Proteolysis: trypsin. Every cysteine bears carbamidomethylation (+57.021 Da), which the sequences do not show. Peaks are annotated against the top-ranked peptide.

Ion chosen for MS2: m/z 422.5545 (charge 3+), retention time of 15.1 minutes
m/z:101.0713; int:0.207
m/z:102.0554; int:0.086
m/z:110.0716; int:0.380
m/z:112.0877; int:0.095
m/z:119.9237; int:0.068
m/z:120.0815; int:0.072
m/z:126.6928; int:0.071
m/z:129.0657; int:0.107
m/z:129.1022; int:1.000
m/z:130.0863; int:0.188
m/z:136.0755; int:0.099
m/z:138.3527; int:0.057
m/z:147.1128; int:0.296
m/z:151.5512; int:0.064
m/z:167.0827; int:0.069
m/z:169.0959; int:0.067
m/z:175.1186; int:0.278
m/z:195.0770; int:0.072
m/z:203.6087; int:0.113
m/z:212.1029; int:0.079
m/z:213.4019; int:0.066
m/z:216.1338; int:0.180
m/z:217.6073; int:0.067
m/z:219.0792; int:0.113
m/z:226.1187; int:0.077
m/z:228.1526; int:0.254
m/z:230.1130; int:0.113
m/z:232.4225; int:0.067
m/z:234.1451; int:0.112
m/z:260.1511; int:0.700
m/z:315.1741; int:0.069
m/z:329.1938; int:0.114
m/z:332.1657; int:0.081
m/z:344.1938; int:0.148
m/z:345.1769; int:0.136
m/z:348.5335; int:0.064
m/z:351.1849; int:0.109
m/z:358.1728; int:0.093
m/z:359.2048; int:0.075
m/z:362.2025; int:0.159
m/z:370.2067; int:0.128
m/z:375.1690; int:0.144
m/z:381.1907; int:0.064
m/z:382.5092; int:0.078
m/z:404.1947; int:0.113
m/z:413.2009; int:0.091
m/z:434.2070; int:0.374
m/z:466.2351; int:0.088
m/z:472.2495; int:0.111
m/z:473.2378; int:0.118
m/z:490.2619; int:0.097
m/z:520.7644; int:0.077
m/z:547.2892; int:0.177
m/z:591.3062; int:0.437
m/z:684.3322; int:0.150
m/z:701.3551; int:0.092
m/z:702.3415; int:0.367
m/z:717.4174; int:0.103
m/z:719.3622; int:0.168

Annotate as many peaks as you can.
- y1, 147.1128
- y2, 234.1451
- y3, 362.2025
- y4, 490.2619
- y5, 591.3062
- y6, 719.3622
- b2, 216.1338
- b4, 434.2070
- b4++, 217.6073
- b5, 547.2892
- y1-H2O, 129.1022
- y1-NH3, 130.0863
- y3-H2O, 344.1938
- y3-NH3, 345.1769
- y4-H2O, 472.2495
- y4-NH3, 473.2378
- y6-H2O, 701.3551
- y6-NH3, 702.3415
- y6-H2O++, 351.1849
- b4-CH4SO, 370.2067
- internal M[Oxidation]AI, 332.1657
- internal QTQ, 358.1728
- immonium Q, 101.0713

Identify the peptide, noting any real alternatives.
SKM[Oxidation]AIQTQQSK
Probability correct: 0.99
Alternative assignments: none

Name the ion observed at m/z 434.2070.
The ion observed at m/z 434.2070 is b4. It represents the first 4 residues (SKMA), charge 1+.

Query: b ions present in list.
b2, b4 and b5.

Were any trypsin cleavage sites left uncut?
The sequence shows 1: after K2.